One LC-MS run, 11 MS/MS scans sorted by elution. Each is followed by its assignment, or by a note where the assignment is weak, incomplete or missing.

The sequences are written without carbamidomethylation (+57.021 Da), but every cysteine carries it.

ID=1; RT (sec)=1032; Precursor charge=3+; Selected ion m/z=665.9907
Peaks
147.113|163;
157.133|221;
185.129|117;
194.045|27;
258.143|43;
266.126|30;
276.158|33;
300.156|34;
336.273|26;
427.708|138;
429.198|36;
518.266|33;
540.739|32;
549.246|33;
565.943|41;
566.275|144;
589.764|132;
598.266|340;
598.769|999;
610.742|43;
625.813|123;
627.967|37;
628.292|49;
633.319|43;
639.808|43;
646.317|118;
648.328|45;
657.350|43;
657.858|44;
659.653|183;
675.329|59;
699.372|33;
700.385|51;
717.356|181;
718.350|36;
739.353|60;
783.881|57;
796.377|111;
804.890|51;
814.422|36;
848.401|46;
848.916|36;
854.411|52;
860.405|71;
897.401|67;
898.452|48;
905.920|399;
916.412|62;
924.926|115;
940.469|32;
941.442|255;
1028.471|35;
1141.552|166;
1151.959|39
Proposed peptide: LADELRAEQDHAQNQEK via the M+1 peak
Match confidence: 99%
PTMs: none
Theoretical neutral mass: 1993.9453 Da
Stretches of unproven order: L5-E8, Q9-D10
Interpreted peaks:
147.11  y1
157.13  a2
185.13  b2
258.14  y2-18
276.16  y2
300.16  b3
427.71  y7^2+
429.20  b4
518.27  y4
540.74  y9-17^2+
549.25  y9^2+
565.94  y14^3+
566.28  y14^3+ isotope
639.81  b11^2+
646.32  y5
659.65  precursor-18^3+
675.33  b12^2+
717.36  y6
718.35  y12-18^2+
739.35  b13^2+
783.88  y13^2+
796.38  b14^2+
848.40  y14^2+
854.41  y7
860.41  b15^2+
897.40  y15-17^2+
898.45  b8
905.92  y15^2+
916.41  b16-17^2+
924.93  b16^2+
941.44  y16^2+
1141.55  b10

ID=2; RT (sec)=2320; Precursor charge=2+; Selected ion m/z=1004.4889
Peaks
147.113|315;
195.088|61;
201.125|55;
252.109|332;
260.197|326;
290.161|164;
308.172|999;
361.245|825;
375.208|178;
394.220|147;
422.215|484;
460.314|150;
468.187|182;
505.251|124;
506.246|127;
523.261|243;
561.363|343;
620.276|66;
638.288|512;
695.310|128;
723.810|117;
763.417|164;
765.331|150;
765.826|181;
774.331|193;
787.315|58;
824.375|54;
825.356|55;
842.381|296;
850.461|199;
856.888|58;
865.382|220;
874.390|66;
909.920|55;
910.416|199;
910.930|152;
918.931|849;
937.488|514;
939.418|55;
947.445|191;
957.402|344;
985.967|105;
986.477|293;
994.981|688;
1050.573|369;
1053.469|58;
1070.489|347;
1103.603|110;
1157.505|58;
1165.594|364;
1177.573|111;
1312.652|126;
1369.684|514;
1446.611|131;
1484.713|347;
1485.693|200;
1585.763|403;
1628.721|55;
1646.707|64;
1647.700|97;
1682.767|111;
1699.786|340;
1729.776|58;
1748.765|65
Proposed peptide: LGHNTDGFDISSSDTVTIK via the M+1 peak
Match confidence: 99%
PTMs: none
Theoretical neutral mass: 2005.9593 Da
Stretches of unproven order: S13-D14
Interpreted peaks:
147.11  y1
195.09  int GH
201.13  int IS
252.11  int HN
260.20  y2
290.16  b3-18
308.17  b3
361.25  y3
394.22  a4
422.22  b4
460.31  y4
505.25  b5-18
523.26  b5
561.36  y5
620.28  b6-18
638.29  b6
695.31  b7
723.81  b14^2+
763.42  y7
765.33  b15-18^2+
765.83  b15-17^2+
774.33  b15^2+
824.38  b8-18
825.36  b8-17
842.38  b8
850.46  y8
865.38  b17-18^2+
874.39  b17^2+
909.92  y17-18^2+
910.42  y17-17^2+
918.93  y17^2+
937.49  y9
947.45  y18^2+
957.40  b9
994.98  precursor-18^2+
1050.57  y10
1053.47  b10-17
1070.49  b10
1165.59  y11
1312.65  y12
1369.68  y13
1446.61  b14
1484.71  y14
1585.76  y15
1628.72  b16-18
1682.77  y16-17
1699.79  y16
1729.78  b17-18

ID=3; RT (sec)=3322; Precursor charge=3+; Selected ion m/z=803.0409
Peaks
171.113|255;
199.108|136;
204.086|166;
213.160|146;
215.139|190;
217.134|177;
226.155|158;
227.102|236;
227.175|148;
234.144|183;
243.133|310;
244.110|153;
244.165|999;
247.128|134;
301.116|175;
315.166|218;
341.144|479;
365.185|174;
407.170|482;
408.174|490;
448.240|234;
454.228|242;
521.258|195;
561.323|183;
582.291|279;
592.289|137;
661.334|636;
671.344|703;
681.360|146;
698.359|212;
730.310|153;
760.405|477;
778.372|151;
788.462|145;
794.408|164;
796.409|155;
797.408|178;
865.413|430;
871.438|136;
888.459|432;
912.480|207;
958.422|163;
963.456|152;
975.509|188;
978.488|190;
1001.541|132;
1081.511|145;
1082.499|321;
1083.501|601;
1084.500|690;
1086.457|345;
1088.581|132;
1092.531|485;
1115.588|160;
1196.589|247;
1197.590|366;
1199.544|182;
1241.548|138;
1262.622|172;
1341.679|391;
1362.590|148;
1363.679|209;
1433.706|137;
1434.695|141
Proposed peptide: GENFEGCASIPENLQVGCSIPK via the M+1 peak
Match confidence: 90%
PTMs: only the fixed ones
Theoretical neutral mass: 2405.0991 Da
Stretches of unproven order: G1-N3, F4-I10, P11-E12, G17-I20, P21-K22
Interpreted peaks:
226.16  y2-18
244.17  y2
301.12  b3
341.14  int PEN
454.23  int IPEN
582.29  int PENLQ
661.33  y6
671.34  y12^2+
681.36  int PENLQV
760.41  y7
871.44  y8-17
888.46  y8
1001.54  y9
1115.59  y10
1341.68  y12

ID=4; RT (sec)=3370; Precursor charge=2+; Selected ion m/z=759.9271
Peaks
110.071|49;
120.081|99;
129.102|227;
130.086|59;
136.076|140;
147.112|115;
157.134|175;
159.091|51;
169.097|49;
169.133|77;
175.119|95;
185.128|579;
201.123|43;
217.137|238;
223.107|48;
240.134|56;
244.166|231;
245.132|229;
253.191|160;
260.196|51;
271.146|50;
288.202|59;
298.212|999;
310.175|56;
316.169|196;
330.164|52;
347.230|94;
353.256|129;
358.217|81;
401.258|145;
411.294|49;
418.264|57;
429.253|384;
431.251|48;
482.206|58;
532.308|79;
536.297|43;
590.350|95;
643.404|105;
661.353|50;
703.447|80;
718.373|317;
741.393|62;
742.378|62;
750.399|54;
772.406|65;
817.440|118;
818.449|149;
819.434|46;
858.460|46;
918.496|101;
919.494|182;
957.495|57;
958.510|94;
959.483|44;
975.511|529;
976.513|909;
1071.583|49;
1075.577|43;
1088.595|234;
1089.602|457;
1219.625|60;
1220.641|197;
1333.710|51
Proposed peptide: LALMIGTVGENASLK via the M+2 peak
Match confidence: 99%
PTMs: none
Theoretical neutral mass: 1515.8331 Da
Stretches of unproven order: L1-A2
Interpreted peaks:
129.10  y1-18
130.09  y1-17
147.11  y1
157.13  a2
185.13  b2
201.12  int TV
217.14  int LM-28
245.13  int LM
260.20  y2
298.21  b3
316.17  int ALM
347.23  y3
358.22  int LMI
401.26  a4
418.26  y4
429.25  b4
532.31  y5
661.35  y6
718.37  y7
817.44  y8
818.45  y8 isotope
918.50  y9
919.49  y9 isotope
957.50  y10-18
975.51  y10
976.51  y10 isotope
1088.60  y11
1089.60  y11 isotope
1219.63  y12

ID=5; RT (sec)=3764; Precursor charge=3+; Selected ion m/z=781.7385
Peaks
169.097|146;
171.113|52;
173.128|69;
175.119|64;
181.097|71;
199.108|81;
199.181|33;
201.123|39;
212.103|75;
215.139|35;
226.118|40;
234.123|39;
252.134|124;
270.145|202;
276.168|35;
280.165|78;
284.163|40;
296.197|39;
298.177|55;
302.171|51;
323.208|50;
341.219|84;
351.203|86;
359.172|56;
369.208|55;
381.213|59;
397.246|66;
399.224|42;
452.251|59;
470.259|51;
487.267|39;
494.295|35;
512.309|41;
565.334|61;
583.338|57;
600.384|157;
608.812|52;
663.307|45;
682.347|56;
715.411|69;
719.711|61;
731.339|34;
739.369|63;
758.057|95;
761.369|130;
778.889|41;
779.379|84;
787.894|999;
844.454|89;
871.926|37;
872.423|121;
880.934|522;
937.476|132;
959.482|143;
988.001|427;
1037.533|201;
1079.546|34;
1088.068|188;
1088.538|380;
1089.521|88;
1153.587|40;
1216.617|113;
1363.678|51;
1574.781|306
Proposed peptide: APTVTLWPNFKEDEDAQILR
Match confidence: 75%
Interpreted peaks:
169.10  b2
171.11  int PT-28
173.13  int TV-28
175.12  y1
181.10  int PT-18
199.11  int PT
201.12  int TV
212.10  int PN
215.14  int TL
252.13  b3-18
270.15  b3
280.17  int PTV-18
284.16  int TVT-18
298.18  int PTV
302.17  int TVT
351.20  b4-18
359.17  int PNF
399.22  int PTVT
452.25  b5-18
470.26  b5
487.27  int PNFK
512.31  int PTVTL
565.33  b6-18
600.38  y5
608.81  y10^2+
682.35  y11^2+
715.41  y6
731.34  int PNFKED
739.37  y12^2+
758.06  y19^3+
778.89  y13-18^2+
779.38  y13-17^2+
787.89  y13^2+
844.45  y7
871.93  y14-18^2+
872.42  b15^2+
880.93  y14^2+
937.48  y15^2+
959.48  y8
988.00  y16^2+
1037.53  y17^2+
1079.55  y18-17^2+
1088.07  y18^2+
1216.62  y10
1363.68  y11
1574.78  y13

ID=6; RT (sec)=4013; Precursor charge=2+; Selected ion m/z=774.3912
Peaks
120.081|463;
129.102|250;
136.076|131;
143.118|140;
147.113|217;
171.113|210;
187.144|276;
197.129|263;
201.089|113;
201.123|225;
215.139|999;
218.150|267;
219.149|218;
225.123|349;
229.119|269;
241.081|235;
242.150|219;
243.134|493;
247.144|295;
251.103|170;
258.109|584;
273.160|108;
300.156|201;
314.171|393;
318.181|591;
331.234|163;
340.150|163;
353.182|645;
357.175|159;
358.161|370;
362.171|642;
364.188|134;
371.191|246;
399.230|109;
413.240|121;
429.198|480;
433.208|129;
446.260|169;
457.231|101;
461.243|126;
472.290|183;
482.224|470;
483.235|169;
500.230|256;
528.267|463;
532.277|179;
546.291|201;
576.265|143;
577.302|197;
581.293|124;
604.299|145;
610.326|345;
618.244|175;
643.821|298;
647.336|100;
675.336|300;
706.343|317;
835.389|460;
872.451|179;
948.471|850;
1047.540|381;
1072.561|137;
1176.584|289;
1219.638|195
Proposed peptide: ELQEVLEEMDIAK via the M+1 peak
Match confidence: 99%
PTMs: none
Theoretical neutral mass: 1545.7596 Da
Stretches of unproven order: E1-L2
Interpreted peaks:
129.10  y1-18
147.11  y1
201.12  y2-17
215.14  a2
218.15  y2
225.12  b2-18
229.12  int EV
242.15  int LQ
243.13  b2
258.11  int QE
300.16  int DIA
331.23  y3
353.18  b3-18
357.18  int QEV
371.19  b3
446.26  y4
482.22  b4-18
500.23  b4
577.30  y5
581.29  b5-18
643.82  y11-18^2+
706.34  y6
835.39  y7
948.47  y8
1047.54  y9
1176.58  y10

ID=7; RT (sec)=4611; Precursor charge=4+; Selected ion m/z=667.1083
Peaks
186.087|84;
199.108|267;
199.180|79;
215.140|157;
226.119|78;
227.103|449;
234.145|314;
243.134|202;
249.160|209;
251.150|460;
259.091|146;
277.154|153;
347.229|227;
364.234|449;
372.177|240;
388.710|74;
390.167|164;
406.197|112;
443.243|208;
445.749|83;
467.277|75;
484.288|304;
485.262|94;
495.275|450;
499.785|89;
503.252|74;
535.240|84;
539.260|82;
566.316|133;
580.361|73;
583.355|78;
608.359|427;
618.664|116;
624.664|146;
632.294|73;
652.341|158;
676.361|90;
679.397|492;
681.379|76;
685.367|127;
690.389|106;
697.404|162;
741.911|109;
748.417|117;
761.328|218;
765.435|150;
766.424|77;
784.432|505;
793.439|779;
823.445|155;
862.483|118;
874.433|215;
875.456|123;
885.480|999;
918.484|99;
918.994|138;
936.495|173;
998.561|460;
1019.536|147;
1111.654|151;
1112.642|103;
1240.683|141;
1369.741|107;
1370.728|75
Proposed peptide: LHLMIANPEYLEELLTSNVHLSK via the M+1 peak
Match confidence: 99%
PTMs: none
Theoretical neutral mass: 2663.3993 Da
Stretches of unproven order: L1-H2, S22-K23
Interpreted peaks:
186.09  int AN
199.11  int PE-28
215.14  int LT
227.10  int PE
234.15  y2
243.13  int LE
249.16  int YL-28
251.15  b2
259.09  int EE
277.15  int YL
347.23  y3
364.23  b3
372.18  int LEE
388.71  b7-17^2+
390.17  int PEY
406.20  int EYL
443.24  y8^2+
445.75  b8^2+
467.28  a4
484.29  y4
485.26  int LEEL
495.28  b4
499.79  y9^2+
503.25  int PEYL
535.24  int EYLE
580.36  a5
583.36  y5
608.36  b5
624.66  y16^3+
632.29  int PEYLE
676.36  y12-18^2+
679.40  b6
685.37  y12^2+
697.40  y6
741.91  y13^2+
766.42  y7-18
784.43  y7
793.44  b7
823.45  y14^2+
885.48  y8
936.50  y16^2+
998.56  y9
1019.54  b9
1111.65  y10
1240.68  y11
1369.74  y12

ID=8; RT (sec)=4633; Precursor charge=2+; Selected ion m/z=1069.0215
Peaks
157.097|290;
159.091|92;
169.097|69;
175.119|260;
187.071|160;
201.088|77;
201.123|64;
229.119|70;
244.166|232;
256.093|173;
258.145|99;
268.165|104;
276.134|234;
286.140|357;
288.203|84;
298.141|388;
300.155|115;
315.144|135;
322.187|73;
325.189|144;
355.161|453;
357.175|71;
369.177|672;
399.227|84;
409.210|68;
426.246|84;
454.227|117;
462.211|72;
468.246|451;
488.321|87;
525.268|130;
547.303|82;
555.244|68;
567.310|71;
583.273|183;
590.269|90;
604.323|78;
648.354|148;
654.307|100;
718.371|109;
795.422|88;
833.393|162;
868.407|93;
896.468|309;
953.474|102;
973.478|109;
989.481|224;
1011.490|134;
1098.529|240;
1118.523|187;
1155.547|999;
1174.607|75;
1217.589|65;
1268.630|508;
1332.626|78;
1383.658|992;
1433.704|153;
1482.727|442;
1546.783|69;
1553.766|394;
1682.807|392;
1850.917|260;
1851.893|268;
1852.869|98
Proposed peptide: FQWQIMQ[Deamidated]SIGLSDEDIPK via the M+1 peak
Match confidence: 15%
Alternative assignments: PIGGGFGEHDRPVGGFGEHGR via the M+2 peak [10%]
Interpreted peaks for the leading candidate:
159.09  W immonium
244.17  y2
276.13  b2
462.21  b3
590.27  b4
973.48  y9
1433.70  y13
1546.78  y14

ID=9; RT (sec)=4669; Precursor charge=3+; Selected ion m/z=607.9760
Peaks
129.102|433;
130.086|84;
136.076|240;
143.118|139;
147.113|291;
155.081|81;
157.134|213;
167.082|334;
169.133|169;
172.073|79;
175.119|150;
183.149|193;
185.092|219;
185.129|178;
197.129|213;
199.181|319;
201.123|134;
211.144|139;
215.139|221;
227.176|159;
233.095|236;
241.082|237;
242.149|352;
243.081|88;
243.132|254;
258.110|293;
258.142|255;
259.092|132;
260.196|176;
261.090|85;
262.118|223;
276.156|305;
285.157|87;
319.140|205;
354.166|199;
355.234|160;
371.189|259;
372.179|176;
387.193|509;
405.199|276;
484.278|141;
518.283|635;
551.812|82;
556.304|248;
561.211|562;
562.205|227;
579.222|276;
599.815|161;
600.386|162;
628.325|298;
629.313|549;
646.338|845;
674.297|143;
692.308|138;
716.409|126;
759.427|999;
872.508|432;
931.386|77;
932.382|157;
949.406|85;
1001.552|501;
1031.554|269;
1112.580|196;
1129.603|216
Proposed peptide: EMFNGIQELIQLEEK via the M+1 peak
Match confidence: 99%
PTMs: none
Theoretical neutral mass: 1819.9026 Da
Stretches of unproven order: E1-M2, F3-G5
Interpreted peaks:
129.10  y1-18
130.09  y1-17
147.11  y1
172.07  int NG
199.18  int LI-28
215.14  int EL-28
227.18  int LI
233.10  a2
241.08  int EE-18
242.15  int IQ
243.08  b2-18
243.13  int EL
258.11  int QE
258.14  y2-18
259.09  int EE
261.09  b2
262.12  int FN
276.16  y2
285.16  int NGI
319.14  int FNG
354.17  int LEE-18
355.23  int LIQ
372.18  int LEE
405.20  y3
484.28  int IQEL
518.28  y4
556.30  y9-18^2+
561.21  b5-18
579.22  b5
628.33  y5-18
629.31  y5-17
646.34  y5
674.30  b6-18
692.31  b6
759.43  y6
872.51  y7
932.38  b8-17
949.41  b8
1001.55  y8
1112.58  y9-17
1129.60  y9

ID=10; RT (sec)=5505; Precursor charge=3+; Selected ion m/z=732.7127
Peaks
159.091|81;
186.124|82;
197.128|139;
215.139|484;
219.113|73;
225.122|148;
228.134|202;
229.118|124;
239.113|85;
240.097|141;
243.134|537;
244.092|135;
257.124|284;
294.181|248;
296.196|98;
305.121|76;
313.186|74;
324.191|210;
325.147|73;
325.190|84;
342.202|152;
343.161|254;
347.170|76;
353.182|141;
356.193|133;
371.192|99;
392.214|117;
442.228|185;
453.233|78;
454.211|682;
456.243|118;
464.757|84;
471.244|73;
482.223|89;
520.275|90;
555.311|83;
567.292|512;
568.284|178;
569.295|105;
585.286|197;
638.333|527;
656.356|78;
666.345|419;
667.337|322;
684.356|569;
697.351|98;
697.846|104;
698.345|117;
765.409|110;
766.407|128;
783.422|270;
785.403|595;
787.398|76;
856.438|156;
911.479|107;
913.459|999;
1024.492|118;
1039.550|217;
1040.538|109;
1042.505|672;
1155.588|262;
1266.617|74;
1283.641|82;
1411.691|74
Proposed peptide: ELVENVVQQLEGAFALCFK via the M+2 peak
Match confidence: 99%
PTMs: only the fixed ones
Theoretical neutral mass: 2193.1140 Da
Stretches of unproven order: E1-L2, F18-K19
Interpreted peaks:
215.14  a2
219.11  int AF
225.12  b2-18
228.13  int VQ
229.12  int VE
243.13  b2
244.09  int EN
257.12  int QQ
294.18  y2
313.19  int NVV
324.19  b3-18
342.20  b3
343.16  int VEN
347.17  int GAFA
353.18  int QLE-18
356.19  int VQQ
371.19  int QLE
442.23  int VENV
453.23  b4-18
454.21  y3
456.24  int LVEN
471.24  b4
567.29  y4
569.30  y10-18^2+
585.29  b5
638.33  y5
656.36  a6
666.35  b6-18
667.34  b6-17
684.36  b6
697.35  y12-18^2+
697.85  y12-17^2+
698.35  y12-17^2+ isotope
765.41  b7-18
766.41  b7-18 isotope
783.42  b7
785.40  y6
856.44  y7
911.48  b8
913.46  y8
1024.49  y9-18
1039.55  b9
1042.51  y9
1155.59  y10
1266.62  y11-17
1283.64  y11
1411.69  y12

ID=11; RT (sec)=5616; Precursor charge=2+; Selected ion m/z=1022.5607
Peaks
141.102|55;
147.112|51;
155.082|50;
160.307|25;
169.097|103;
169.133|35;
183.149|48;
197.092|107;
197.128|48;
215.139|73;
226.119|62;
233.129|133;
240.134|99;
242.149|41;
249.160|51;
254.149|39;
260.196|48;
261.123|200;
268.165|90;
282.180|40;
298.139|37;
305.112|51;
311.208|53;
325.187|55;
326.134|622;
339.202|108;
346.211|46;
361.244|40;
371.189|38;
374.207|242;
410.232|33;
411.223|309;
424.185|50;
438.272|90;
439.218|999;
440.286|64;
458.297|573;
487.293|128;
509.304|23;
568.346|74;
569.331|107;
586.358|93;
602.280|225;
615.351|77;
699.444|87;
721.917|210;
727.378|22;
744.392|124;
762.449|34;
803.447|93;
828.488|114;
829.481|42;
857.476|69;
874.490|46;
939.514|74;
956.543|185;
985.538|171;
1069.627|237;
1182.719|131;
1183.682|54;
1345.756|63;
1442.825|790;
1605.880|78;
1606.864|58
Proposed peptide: VN[Ammonia-loss]EIYPYLLQELQPTLK
Match confidence: 40%
Interpreted peaks:
147.11  y1
169.10  a2
197.09  b2
197.13  int TL-18
215.14  int TL
226.12  int QP
233.13  int YP-28
242.15  int LQ
260.20  y2
261.12  int YP
298.14  a3
326.13  b3
339.20  int LQP
361.24  y3
374.21  int IYP
411.22  a4
424.19  int YPY
439.22  b4
440.29  y4-18
458.30  y4
487.29  int PYLL
568.35  y5-18
569.33  y5-17
586.36  y5
602.28  b5
615.35  int PYLLQ
699.44  y6
721.92  y12^2+
744.39  int PYLLQE
803.45  y13^2+
828.49  y7
939.51  y8-17
956.54  y8
1069.63  y9
1182.72  y10
1345.76  y11
1442.83  y12
1605.88  y13

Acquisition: The sample was taken from Psylliodes chrysocephalus. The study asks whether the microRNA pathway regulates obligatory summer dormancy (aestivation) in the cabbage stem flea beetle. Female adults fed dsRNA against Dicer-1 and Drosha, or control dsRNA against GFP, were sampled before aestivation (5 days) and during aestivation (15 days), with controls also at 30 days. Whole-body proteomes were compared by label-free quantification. The sample: material: whole body, adult females (pool of 4). The peptides come from proteins digested with trypsin. Run on Q Exactive, fragmented with HCD.